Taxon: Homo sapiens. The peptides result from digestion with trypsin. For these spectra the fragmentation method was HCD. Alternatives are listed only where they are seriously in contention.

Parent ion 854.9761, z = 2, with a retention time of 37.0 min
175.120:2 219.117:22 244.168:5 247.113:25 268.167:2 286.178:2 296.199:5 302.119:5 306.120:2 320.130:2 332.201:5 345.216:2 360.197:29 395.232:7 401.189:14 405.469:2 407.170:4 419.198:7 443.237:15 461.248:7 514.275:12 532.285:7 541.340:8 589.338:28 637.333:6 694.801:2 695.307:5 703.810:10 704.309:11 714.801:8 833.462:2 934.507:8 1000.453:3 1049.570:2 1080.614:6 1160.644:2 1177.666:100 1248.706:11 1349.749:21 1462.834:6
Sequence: M[+15.9949]VITAPPVTNQPVTPK [0.99]
Calculated monoisotopic mass: 1707.9229 Da
Error: +8.6 ppm
Share of listed intensity explained: 79%
Protein match: Transcription initiation factor TFIID subunit 8 (TAF8, Q7Z7C8)
Observed mass: 1707.938 Da
Order not shown by the fragments: M1-V2, P7-Q11, P12-V13, P15-K16
What each peak is:
219.117  a2
244.168  y2
247.113  b2
268.167  int ITA-H2O
286.178  int ITA
296.199  b3-CH4SO
332.201  a3
345.216  y3
360.197  b3
395.232  int PPVT
443.237  b4-H2O
461.248  b4
514.275  b5-H2O
532.285  b5
541.340  y5
589.338  y11 2+
637.333  int PPVTNQ
1080.614  y10
1160.644  y11-NH3
1177.666  y11
1248.706  y12
1349.749  y13
1462.834  y14